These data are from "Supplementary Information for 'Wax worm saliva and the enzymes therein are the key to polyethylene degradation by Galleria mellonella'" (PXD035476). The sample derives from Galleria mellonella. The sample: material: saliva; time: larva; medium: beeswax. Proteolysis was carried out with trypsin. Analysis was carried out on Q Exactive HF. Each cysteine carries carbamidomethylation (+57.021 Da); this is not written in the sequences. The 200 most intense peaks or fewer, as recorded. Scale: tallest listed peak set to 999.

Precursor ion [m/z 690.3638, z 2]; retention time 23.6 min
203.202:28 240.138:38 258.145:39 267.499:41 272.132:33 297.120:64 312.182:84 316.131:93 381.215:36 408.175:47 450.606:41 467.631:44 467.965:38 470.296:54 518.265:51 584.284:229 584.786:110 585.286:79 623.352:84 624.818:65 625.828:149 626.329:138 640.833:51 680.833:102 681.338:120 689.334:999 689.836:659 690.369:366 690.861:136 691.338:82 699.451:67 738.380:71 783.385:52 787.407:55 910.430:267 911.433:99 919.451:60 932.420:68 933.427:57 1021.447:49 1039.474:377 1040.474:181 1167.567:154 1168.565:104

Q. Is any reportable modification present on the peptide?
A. Yes, it carries deamidation on N6.

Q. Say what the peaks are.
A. 258.145 -> int(KE), 470.296 -> b4, 584.284 -> y10^2, 584.786 -> y10^2 iso1, 585.286 -> y10^2 iso2, 623.352 -> y5, 640.833 -> y11^2, 690.369 -> precursor^2, 738.380 -> y6, 910.430 -> y8, 911.433 -> y8 iso1, 1039.474 -> y9, 1040.474 -> y9 iso1, 1167.567 -> y10, 1168.565 -> y10 iso1

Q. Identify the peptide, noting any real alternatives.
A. VLKEGN[+0.9840]DIFTSR (0.98)

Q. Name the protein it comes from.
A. Alaserpin isoform X2 (LOC113511617, A0A6J1WJX6), residues 26 to 37; number of other genes with the same peptide: 1.